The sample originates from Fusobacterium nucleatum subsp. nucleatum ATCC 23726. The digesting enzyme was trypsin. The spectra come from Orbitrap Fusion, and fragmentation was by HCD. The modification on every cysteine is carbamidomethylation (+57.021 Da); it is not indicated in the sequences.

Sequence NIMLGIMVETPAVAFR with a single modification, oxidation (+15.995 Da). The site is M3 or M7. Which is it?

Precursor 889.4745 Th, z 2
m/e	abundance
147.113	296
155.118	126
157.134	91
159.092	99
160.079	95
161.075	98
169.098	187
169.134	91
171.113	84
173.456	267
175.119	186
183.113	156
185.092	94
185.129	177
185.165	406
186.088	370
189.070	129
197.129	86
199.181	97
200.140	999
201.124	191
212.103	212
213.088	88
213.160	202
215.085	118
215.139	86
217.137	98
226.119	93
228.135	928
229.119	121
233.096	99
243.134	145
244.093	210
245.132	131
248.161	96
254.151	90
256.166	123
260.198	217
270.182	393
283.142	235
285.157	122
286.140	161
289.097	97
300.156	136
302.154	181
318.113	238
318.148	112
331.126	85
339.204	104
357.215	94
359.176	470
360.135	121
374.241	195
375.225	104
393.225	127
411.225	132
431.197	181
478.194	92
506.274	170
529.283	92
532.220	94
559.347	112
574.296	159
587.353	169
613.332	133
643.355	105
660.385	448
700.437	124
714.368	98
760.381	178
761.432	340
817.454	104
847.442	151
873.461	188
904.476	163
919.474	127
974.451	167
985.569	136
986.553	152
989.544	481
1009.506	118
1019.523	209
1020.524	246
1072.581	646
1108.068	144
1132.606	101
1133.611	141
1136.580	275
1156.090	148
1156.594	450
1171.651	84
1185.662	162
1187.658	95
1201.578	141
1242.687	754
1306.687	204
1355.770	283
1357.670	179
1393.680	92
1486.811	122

NIMLGIM[Oxidation]VETPAVAFR, with M7 as the site. The signal assigned to b3 at 359.176, y10 at 1136.580 and y12 at 1306.687 is compatible with M7 and not with M3.

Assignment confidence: confident, 99%
Annotation:
175.119  y1
393.225  y3
660.385  y6
761.432  y7
989.544  y9
1136.580  y10
1306.687  y12
228.135  b2
359.176  b3
529.283  b5
643.355  y6-NH3
1072.581  y10-CH4SO
1185.662  y11-CH4SO
1242.687  y12-CH4SO
1355.770  y13-CH4SO
1486.811  y14-CH4SO
200.140  a2
302.154  internal MLG
318.148  internal GIM[Oxidation]
339.204  internal PAVA
Likely also present: VIGMELITACQAIDLK (2+, m/z 887.98): y1 147.113, b2 213.160, y2 260.198, b3 270.182, y3 375.225, y5 559.347, y7 847.442, y9 1019.523, y10 1132.606